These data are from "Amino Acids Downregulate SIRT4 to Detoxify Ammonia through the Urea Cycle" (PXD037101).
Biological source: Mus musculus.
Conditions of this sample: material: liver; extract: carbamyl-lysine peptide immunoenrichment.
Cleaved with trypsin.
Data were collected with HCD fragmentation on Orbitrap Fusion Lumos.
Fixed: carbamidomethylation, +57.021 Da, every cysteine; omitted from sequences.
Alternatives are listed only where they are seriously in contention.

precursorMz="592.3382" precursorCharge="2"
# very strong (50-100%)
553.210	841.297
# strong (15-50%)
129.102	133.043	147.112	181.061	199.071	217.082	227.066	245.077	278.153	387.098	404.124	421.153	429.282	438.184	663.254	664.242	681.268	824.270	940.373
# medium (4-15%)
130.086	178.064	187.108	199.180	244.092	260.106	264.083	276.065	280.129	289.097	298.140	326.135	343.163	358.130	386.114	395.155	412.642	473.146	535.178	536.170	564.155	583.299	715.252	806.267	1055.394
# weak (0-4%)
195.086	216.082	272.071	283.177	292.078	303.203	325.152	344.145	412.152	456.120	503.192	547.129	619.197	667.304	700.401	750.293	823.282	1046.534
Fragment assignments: no assignments
First choice: no peptide assigned